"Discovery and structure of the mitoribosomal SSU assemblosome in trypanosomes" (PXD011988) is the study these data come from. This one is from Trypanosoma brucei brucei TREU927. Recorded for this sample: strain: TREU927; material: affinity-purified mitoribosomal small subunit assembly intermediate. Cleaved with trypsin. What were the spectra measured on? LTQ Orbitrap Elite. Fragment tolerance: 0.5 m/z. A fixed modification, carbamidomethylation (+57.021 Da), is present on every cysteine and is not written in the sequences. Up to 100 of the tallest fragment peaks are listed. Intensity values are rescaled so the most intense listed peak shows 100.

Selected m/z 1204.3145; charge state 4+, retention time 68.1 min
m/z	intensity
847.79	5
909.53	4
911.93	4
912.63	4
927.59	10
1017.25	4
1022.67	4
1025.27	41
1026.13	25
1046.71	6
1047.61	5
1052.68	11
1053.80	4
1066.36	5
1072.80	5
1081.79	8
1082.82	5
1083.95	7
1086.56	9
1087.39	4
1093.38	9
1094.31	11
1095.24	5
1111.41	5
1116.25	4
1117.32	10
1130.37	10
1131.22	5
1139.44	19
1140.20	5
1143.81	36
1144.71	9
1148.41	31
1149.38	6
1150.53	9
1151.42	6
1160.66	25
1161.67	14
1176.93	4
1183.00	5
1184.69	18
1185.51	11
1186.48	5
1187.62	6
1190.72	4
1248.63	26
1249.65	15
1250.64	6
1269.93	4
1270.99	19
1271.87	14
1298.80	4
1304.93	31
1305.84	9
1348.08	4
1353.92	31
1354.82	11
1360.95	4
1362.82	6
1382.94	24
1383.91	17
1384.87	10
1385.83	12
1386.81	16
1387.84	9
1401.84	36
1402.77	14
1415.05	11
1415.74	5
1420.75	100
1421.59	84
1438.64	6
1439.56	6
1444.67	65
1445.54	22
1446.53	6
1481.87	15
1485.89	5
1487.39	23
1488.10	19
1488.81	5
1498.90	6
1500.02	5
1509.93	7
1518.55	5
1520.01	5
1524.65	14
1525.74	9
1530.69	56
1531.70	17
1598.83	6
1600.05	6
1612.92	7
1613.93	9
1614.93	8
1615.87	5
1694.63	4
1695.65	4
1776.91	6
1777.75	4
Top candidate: LIEEAGGSFTCVYMTHEGLYQELHPEEYPIFMDQELPERR (confidence 0.90)
Formula: C214H317N53O68S3
Error: +3.1 ppm
Share of listed intensity explained: 20%
Backbone bonds with an ion: 7 of 39
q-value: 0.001
Protein: Large ribosomal subunit protein uL15/eL18 domain-containing protein (Tb05.6E7.1030, Q57U68)
Position in protein: 244-283
Taxon: Trypanosoma brucei
Precursor neutral mass: 4813.229 Da
Residues the ladder does not order: L1-A5, G6-M14, E17-H24, P25-Y28, P29-D33, Q34-R40
Fragment annotation: 1420.75 (y35³⁺), 1530.69 (y12), 1025.27 (y16²⁺), 1531.70 (y12 iso1), 1052.68 (y25³⁺), 927.59 (y7), 1086.56 (y26³⁺), 1509.93 (y24²⁺), 1415.74 (y11-H2O), 909.53 (y7-H2O)